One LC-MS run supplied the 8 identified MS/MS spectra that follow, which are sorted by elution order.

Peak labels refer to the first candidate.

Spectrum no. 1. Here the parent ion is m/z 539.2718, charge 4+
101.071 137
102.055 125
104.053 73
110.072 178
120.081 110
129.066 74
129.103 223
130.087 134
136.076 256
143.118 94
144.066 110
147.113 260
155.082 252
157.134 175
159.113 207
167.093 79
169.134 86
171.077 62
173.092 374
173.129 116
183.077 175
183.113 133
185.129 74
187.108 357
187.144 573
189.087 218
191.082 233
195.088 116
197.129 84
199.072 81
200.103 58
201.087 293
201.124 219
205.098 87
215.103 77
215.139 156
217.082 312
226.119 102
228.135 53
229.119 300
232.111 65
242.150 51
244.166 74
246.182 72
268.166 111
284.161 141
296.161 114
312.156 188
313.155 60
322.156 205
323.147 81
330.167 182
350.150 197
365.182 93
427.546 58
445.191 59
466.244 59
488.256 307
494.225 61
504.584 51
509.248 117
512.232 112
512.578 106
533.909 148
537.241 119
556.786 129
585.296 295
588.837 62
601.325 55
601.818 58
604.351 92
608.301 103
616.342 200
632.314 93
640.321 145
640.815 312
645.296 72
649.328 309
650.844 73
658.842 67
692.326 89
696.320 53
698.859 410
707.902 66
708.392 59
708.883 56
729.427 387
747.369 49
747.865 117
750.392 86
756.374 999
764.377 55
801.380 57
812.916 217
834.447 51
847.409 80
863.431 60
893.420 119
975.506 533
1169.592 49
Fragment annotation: y1+ at 147.113, y7+ at 750.392, y9+ at 975.506, y9++ at 488.256, y10++ at 556.786, y11+ at 1169.592, y11++ at 585.296, y12++ at 649.328, y13++ at 698.859, y13+++ at 466.244, y14++ at 756.374, y14+++ at 504.584, y15++ at 812.916, b2+ at 201.087, y1-H2O+ at 129.103, y1-NH3+ at 130.087, y6-NH3+ at 632.314, y12-H2O++ at 640.321, y12-NH3++ at 640.815, y14-H2O++ at 747.369, y14-NH3++ at 747.865, b2-H2O+ at 183.077, b3-H2O+ at 296.161, b5-H2O+ at 512.232, a1+ at 102.055, a2+ at 173.092, internal-AL-CO at 157.134, internal-GH-CO at 167.093, internal-AL at 185.129, internal-DV-CO at 187.108, internal-TI-CO at 187.144, internal-DT-CO at 189.087, internal-GH at 195.088, internal-TI-H2O at 197.129, internal-DT-H2O at 199.072, internal-LD-CO at 201.124, internal-DV at 215.103, internal-TI at 215.139, internal-DT at 217.082, internal-PQ at 226.119, internal-VQ at 228.135, internal-LD at 229.119, internal-LDT-H2O at 312.156, internal-QGH at 323.147, internal-LDT at 330.167, internal-DTID at 445.191, imm Q at 101.071, imm M at 104.053, imm H at 110.072
Top hit: EALDTIDVQGHPQTGMRGTK
Confidence: 0.99

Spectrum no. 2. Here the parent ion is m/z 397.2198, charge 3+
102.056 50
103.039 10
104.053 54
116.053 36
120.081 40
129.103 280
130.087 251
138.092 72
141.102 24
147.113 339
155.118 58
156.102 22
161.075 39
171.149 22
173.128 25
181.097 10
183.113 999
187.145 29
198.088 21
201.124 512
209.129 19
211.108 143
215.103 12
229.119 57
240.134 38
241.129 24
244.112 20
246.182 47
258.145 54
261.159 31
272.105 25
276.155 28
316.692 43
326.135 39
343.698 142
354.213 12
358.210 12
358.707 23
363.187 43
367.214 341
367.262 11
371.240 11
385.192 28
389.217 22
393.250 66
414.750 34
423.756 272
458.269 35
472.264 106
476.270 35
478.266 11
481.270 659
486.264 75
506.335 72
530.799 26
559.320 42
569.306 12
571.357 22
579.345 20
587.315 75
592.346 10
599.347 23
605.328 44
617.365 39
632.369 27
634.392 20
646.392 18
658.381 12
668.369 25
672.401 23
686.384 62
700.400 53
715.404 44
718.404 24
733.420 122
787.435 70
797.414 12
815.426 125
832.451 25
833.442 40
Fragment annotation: y1+ at 147.113, y2+ at 276.155, y3+ at 363.187, y4+ at 476.270, y5+ at 632.369, y5++ at 316.692, y6+ at 733.420, y6++ at 367.214, y7++ at 423.756, y8++ at 481.270, y9++ at 530.799, b2+ at 229.119, y1-H2O+ at 129.103, y1-NH3+ at 130.087, y2-H2O+ at 258.145, y6-H2O+ at 715.404, y6-H2O++ at 358.210, y7-H2O++ at 414.750, y8-H2O++ at 472.264, b2-H2O+ at 211.108, b3-H2O+ at 326.135, a1+ at 102.056, a2+ at 201.124, internal-VD at 215.103, internal-LTR at 371.240, internal-TRLS at 458.269, internal-DLTR at 486.264
Top hit: EVDLTRLSEK
Confidence: 0.99

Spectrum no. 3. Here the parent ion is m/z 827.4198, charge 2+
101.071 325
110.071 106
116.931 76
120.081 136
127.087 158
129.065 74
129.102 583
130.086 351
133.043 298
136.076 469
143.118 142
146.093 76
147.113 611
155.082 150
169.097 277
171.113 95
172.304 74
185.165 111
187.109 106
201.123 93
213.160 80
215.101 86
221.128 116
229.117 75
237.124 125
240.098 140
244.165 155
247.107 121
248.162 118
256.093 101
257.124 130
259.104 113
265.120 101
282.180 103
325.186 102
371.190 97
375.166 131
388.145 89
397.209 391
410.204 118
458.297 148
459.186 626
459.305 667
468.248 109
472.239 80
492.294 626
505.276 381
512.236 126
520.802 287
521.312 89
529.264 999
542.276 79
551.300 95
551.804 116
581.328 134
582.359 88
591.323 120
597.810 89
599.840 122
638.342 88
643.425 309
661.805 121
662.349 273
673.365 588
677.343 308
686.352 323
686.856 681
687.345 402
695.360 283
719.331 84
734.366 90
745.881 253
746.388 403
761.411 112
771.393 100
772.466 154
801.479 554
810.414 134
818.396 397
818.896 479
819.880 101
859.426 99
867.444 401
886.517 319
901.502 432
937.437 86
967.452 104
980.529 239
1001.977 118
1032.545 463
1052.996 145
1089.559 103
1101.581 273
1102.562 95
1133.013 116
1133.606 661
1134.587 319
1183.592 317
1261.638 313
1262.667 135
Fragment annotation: y1+ at 147.113, y4+ at 459.305, y6+ at 643.425, y7+ at 772.466, y8+ at 901.502, y9+ at 1032.545, y10+ at 1133.606, y11+ at 1261.638, y12++ at 695.360, y13++ at 745.881, b2+ at 265.120, y1-H2O+ at 129.102, y1-NH3+ at 130.086, y12-H2O++ at 686.352, y12-NH3++ at 686.856, b2-H2O+ at 247.107, b3-H2O+ at 375.166, a2+ at 237.124, prec-H2O++ at 818.396, prec-NH3++ at 818.896, internal-EALG at 371.190, imm Q at 101.071, imm Y at 136.076, y13++ 13C at 746.388
Top hit: YTQQTMEEALGRVK
Confidence: 0.99

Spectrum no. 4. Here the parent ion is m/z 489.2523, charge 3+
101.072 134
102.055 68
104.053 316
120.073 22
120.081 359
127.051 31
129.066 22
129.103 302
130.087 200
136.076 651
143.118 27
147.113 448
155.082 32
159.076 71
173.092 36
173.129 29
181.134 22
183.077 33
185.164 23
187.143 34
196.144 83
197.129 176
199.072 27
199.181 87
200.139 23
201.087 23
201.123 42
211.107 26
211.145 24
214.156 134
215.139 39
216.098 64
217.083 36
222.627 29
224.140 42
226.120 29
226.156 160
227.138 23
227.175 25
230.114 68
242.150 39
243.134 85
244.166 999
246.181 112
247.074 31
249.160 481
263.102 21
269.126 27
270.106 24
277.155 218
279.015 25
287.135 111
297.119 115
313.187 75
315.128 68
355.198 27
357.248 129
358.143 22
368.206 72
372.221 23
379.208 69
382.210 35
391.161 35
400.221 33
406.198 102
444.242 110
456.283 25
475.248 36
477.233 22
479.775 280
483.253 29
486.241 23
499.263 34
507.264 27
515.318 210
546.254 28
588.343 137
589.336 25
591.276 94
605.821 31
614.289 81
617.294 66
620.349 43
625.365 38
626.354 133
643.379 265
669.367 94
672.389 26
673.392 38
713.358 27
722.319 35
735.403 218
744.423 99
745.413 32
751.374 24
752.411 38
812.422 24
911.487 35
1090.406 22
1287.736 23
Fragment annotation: y1+ at 147.113, y2+ at 244.166, y3+ at 357.248, y5+ at 515.318, y6+ at 643.379, y7+ at 744.423, b2+ at 277.155, b3+ at 406.198, b4+ at 477.233, b5+ at 591.276, b6+ at 722.319, y1-H2O+ at 129.103, y1-NH3+ at 130.087, y2-H2O+ at 226.156, y2-NH3+ at 227.138, y6-H2O+ at 625.365, y6-NH3+ at 626.354, y6-H2O++ at 313.187, a2+ at 249.160, prec-H2O+++ at 483.253, internal-SA at 159.076, internal-EA-CO at 173.092, internal-EA-H2O at 183.077, internal-EA at 201.087, internal-LP at 211.145, internal-LE-CO at 215.139, internal-QS at 216.098, internal-TQ at 230.114, internal-LE at 243.134, internal-QSA-H2O at 269.126, internal-QSA at 287.135, internal-EAN-H2O at 297.119, internal-EAN at 315.128, internal-QSAL at 400.221, imm Q at 101.072, imm E at 102.055, imm M at 104.053, imm Y at 136.076
Top hit: YLEANMTQSALPK
Confidence: 0.99

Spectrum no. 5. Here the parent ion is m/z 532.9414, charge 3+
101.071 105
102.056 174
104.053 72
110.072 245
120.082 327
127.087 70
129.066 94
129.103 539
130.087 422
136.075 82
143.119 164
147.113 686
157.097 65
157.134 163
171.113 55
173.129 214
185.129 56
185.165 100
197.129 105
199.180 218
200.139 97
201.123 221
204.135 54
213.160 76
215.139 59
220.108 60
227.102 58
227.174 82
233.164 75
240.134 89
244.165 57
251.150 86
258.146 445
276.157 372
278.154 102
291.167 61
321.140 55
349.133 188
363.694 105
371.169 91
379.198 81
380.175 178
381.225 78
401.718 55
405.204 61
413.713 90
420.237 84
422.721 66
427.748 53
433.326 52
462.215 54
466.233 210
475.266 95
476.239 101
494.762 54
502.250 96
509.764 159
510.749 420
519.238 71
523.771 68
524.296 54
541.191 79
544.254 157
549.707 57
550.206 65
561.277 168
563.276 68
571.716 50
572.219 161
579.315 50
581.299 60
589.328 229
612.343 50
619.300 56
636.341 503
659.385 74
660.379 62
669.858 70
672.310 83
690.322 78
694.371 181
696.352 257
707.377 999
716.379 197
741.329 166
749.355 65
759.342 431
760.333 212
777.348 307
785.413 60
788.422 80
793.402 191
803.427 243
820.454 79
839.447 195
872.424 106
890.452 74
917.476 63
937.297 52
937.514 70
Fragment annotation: y1+ at 147.113, y2+ at 278.154, y3+ at 379.198, y4+ at 466.233, y5+ at 579.315, y6+ at 636.341, y7+ at 707.377, y8+ at 820.454, y12++ at 669.858, b5+ at 690.322, b6+ at 777.348, b7+ at 890.452, y1-H2O+ at 129.103, y1-NH3+ at 130.087, y6-NH3+ at 619.300, y8-NH3+ at 803.427, y10-NH3++ at 509.764, b4-H2O+ at 544.254, b5-H2O+ at 672.310, b6-H2O+ at 759.342, b6-NH3+ at 760.333, b6-H2O++ at 380.175, b7-H2O+ at 872.424, a1+ at 102.056, a6+ at 749.355, internal-GLS-H2O at 240.134, internal-GLS at 258.146, internal-ERFQ at 561.277, imm Q at 101.071, imm M at 104.053, imm F at 120.082
Top hit: EERFQSIAGLSTMK
Confidence: 0.99

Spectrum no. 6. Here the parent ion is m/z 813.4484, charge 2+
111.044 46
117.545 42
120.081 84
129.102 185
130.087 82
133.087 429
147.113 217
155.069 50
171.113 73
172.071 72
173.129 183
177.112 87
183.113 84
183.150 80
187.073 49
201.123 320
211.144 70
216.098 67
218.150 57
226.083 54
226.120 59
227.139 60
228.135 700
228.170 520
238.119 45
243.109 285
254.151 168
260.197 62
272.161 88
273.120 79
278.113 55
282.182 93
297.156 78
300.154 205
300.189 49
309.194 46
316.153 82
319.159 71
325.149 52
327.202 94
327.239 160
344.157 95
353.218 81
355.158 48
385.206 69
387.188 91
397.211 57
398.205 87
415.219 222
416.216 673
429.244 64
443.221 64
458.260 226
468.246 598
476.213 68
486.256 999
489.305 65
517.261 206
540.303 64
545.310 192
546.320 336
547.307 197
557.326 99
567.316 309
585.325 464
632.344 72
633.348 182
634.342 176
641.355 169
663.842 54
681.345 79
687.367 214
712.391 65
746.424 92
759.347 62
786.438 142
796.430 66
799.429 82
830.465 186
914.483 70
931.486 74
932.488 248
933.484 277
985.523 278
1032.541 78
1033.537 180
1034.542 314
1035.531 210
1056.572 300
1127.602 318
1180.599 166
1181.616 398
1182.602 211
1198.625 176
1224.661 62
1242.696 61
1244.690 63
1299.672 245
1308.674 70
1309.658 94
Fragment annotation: y1+ at 147.113, y3+ at 319.159, y4+ at 416.216, y5+ at 517.261, y7+ at 687.367, y8+ at 786.438, y9+ at 914.483, y10+ at 985.523, y11+ at 1056.572, y12+ at 1127.602, y13+ at 1198.625, y14+ at 1299.672, b2+ at 228.135, b3+ at 327.202, b7+ at 641.355, b8+ at 712.391, y1-H2O+ at 129.102, y1-NH3+ at 130.087, y4-H2O+ at 398.205, y8-NH3++ at 385.206, y13-NH3+ at 1181.616, b3-H2O+ at 309.194, internal-VTA-H2O at 254.151, internal-VTA at 272.161
Top hit: LNVTAAAAQVGLTPGDK
Confidence: 0.99

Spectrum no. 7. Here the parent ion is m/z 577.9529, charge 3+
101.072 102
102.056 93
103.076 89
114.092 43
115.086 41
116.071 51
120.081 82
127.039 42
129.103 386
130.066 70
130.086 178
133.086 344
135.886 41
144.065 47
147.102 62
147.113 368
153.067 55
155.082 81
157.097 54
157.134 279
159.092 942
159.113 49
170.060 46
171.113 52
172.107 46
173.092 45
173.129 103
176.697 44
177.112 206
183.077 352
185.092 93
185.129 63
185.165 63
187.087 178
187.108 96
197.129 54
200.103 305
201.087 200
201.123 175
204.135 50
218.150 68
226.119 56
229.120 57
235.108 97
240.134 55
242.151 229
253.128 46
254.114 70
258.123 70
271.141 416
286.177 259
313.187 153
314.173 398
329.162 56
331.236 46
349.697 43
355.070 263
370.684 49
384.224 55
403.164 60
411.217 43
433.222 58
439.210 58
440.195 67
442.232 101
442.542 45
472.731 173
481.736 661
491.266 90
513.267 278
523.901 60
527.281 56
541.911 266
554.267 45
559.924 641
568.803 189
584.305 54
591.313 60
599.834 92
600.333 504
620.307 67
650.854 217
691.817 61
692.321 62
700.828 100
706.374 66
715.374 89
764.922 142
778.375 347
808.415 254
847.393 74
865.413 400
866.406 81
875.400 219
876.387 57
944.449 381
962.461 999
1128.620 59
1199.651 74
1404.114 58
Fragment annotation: y1+ at 147.113, y2+ at 218.150, y3+ at 331.236, y4+ at 491.266, y5+ at 620.307, y7+ at 778.375, y8+ at 865.413, y9+ at 962.461, y9++ at 481.736, b2+ at 201.087, b3+ at 314.173, b4+ at 442.232, b5+ at 513.267, b6+ at 584.305, y1-H2O+ at 129.103, y1-NH3+ at 130.086, y2-NH3+ at 201.123, y8-H2O+ at 847.393, y9-H2O+ at 944.449, y9-H2O++ at 472.731, y13-H2O++ at 700.828, b2-H2O+ at 183.077, a1+ at 102.056, a2+ at 173.092, a3+ at 286.177, internal-PS-CO at 157.097, internal-AI-CO at 157.134, internal-QA-CO at 172.107, internal-PS at 185.092, internal-AI at 185.129, internal-QA at 200.103, internal-IQ at 242.151, internal-AW at 258.123, internal-QAA at 271.141, internal-AIQ at 313.187, internal-AAW at 329.162, internal-AIQA at 384.224, internal-EC(cam)I at 403.164, imm Q at 101.072, imm W at 159.092
Top hit: (ac)-SAIQAAWPSGTEC(cam)IAK
Confidence: 0.99

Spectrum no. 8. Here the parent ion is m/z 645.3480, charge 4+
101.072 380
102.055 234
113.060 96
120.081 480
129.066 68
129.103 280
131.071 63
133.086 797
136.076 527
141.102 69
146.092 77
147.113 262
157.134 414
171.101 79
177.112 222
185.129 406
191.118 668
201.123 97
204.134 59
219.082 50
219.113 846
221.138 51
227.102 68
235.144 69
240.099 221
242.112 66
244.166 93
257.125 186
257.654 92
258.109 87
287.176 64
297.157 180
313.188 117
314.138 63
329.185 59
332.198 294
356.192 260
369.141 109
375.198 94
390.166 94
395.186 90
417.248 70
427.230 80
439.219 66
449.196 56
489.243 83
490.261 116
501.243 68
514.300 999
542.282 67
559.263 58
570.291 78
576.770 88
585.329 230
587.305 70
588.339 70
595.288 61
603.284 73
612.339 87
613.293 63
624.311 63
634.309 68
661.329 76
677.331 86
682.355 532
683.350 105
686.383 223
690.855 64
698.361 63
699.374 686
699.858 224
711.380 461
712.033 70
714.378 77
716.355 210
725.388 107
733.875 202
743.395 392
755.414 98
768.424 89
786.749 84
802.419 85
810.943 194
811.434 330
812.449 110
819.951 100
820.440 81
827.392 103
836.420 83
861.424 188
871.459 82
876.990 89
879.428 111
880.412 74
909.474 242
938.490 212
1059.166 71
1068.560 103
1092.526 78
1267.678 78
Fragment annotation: y1+ at 147.113, y4+ at 417.248, y5+ at 514.300, y5++ at 257.654, y6+ at 585.329, y7+ at 686.383, y8+ at 743.395, y9+ at 871.459, y14++ at 755.414, y15++ at 819.951, b2+ at 185.129, b3+ at 313.188, b5+ at 570.291, b7+ at 827.392, b11++ at 677.331, b12++ at 733.875, y1-H2O+ at 129.103, y2-NH3+ at 201.123, y3-NH3+ at 329.185, y8-H2O+ at 725.388, y9-H2O++ at 427.230, y15-H2O++ at 810.943, y15-NH3++ at 811.434, b15-H2O++ at 909.474, b16-NH3++ at 938.490, a2+ at 157.134, internal-PAQ at 297.157, imm Q at 101.072, imm E at 102.055
Top hit: ALQQEQEIEQRLLQQGTAPAQAK
Confidence: 0.99

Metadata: Taxonomy: Homo sapiens. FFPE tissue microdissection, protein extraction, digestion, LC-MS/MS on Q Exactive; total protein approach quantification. Recorded for this sample: material: colorectal tissue, microdissected cells (FFPE); clinical group: adenoma. The protein sample was treated with trypsin for digestion. Spectra were acquired by HCD fragmentation.